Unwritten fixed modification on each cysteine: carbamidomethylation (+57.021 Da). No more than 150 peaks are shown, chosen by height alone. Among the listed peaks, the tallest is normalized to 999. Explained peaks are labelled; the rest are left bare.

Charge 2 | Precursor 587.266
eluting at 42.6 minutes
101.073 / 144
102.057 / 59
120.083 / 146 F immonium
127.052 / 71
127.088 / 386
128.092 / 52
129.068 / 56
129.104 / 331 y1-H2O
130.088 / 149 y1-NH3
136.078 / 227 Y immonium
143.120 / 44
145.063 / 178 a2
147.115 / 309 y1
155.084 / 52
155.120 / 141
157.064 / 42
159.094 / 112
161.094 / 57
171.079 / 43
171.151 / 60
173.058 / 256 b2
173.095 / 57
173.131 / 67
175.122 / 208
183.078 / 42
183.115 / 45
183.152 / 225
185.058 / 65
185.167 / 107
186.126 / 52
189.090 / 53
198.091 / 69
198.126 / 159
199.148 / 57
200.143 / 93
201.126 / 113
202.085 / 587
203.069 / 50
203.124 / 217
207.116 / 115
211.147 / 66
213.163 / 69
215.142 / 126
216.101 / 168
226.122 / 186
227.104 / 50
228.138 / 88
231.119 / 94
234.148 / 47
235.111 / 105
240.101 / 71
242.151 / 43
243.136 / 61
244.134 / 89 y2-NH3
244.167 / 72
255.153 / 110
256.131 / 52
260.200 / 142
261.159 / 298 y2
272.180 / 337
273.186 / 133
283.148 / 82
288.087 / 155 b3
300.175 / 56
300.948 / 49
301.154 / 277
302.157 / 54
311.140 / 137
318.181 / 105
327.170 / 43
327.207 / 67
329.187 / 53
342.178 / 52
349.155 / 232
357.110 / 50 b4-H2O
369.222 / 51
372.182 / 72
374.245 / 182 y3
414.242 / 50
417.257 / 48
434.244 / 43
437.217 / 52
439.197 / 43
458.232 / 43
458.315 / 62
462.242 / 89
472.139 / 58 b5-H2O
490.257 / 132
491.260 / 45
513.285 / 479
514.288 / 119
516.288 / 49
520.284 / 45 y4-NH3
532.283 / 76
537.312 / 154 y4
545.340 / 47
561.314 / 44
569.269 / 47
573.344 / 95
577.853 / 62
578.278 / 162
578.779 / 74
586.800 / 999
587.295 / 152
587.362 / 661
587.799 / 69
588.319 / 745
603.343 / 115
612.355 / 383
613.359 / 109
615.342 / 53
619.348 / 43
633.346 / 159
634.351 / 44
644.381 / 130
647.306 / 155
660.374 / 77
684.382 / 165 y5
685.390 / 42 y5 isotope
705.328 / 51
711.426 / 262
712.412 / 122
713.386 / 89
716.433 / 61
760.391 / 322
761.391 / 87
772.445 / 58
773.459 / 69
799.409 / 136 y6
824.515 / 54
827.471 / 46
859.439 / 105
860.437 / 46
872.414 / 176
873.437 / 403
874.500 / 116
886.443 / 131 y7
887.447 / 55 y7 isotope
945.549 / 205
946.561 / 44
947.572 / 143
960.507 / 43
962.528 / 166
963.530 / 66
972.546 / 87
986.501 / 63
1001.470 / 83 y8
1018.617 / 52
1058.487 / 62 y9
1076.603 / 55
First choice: N[+0.9840]GDSDFYLNK
Confidence: confident, 99%
Modified residues: deamidation on N1; Calculated mass: 1172.4986 Da; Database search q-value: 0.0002; Protein match: Chromosome partition protein Smc (smc, A0AAW8R7D9); Position in protein: 107-116; Organism: Carnobacterium divergens; Measured neutral mass: 1172.517 Da

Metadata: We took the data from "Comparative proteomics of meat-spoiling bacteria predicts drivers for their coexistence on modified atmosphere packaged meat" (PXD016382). The protease here was trypsin. Instrument = Q Exactive HF-X; fragmentation = HCD.